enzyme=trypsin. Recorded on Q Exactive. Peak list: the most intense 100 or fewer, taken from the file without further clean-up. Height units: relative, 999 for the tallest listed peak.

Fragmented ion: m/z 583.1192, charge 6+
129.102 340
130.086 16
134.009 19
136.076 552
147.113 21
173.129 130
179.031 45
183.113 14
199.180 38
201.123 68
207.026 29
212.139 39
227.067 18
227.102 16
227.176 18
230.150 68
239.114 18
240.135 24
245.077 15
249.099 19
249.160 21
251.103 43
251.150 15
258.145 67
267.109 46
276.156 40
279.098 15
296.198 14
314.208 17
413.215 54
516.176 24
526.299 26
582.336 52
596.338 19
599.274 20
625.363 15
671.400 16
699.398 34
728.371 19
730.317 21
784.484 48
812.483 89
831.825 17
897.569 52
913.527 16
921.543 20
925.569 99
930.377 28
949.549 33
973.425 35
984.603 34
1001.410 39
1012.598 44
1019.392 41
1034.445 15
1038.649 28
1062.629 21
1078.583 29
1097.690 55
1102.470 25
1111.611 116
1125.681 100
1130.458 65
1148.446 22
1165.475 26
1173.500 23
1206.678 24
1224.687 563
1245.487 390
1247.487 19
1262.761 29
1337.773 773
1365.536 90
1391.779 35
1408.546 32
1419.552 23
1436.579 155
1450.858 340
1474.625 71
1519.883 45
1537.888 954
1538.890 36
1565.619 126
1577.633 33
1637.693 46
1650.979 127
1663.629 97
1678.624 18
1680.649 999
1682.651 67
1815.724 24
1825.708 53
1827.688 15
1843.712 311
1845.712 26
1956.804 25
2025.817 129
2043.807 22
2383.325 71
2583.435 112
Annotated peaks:
  147.113 y1 +K
  276.156 y2 +E
  413.215 y3 +H
  526.299 y4 +L
  625.363 y5 +V
  728.371 y6 +C
  1111.611 y9 +NRL
  1224.687 y10 +L
  1337.773 y11 +I
  1450.858 y12 +L
  1537.888 y13 +S
  1650.979 y14 +L
  207.026 b2 +CC
  1034.445 b9
  1165.475 b10 +M
  1365.536 b12 +PC
  1436.579 b13 +A
  1565.619 b14 +E
  1680.649 b15 +D
  1843.712 b16 +Y
  1956.804 b17 +L
  129.102 y1-H2O
  130.086 y1-NH3
  258.145 y2-H2O
  1206.678 y10-H2O
  1519.883 y13-H2O
  1148.446 b10-NH3
  1419.552 b13-NH3
  1663.629 b15-NH3
  831.825 b15-H2O++
  1825.708 b16-H2O
  2025.817 b18-H2O
  179.031 a2
  1815.724 a16
  173.129 internal LS-CO
  183.113 internal LS-H2O
  199.180 internal LI-CO
  201.123 internal LS
  212.139 internal TK-H2O
  227.067 internal ED-H2O
  227.102 internal PE
  227.176 internal LI
  230.150 internal TK
  239.114 internal HE-CO
  245.077 internal ED
  249.099 internal HE-H2O
  251.103 internal DY-CO
  251.150 internal LH
  267.109 internal HE
  279.098 internal DY
  296.198 internal LSL-H2O
  314.208 internal LSL
  516.176 internal PCAED
  599.274 internal PESER
  730.317 internal PESERM
  136.076 immonium Y
  1538.890 y13 iso1
Candidate peptides:
  CCTKPESERMPCAEDYLSLILNRLCVLHEK - 0.99
Monoisotopic mass: 3492.6696 Da
Mass error: +0.6 ppm
Cleavages seen: 19 of 29
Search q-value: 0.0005
Measured neutral mass: 3492.672 Da
Order taken from the database: T3-R9, P11-C12, N22-L24